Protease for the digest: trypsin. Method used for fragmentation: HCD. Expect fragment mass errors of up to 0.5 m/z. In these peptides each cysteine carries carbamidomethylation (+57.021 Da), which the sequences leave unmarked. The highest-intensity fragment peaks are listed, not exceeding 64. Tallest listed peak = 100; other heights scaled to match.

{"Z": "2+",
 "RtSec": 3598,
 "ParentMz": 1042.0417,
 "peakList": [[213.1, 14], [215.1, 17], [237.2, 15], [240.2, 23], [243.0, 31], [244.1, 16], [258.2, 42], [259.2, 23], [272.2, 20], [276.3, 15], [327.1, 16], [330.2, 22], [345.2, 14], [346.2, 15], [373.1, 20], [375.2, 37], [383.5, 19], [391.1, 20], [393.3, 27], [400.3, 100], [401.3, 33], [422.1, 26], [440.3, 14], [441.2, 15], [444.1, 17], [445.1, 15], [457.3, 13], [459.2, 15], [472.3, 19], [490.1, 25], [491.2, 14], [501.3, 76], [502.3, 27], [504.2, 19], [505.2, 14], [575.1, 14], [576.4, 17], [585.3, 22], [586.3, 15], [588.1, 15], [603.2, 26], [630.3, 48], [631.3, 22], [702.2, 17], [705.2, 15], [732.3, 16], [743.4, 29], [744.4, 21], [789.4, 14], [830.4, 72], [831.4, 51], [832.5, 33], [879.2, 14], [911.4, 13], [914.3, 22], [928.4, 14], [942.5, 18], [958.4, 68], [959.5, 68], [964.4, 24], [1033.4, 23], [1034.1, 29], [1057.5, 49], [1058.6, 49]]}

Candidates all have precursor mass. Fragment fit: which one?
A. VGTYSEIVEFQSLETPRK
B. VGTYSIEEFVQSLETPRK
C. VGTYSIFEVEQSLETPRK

B (VGTYSIEEFVQSLETPRK).

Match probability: 99%
Marked peaks: 258.2 b3, 400.3 y3, 401.3 y3 iso1, 490.1 b5-H2O, 501.3 y4, 502.3 y4 iso1, 630.3 y5, 631.3 y5 iso1, 743.4 y6, 830.4 y7, 958.4 y8, 1057.5 y9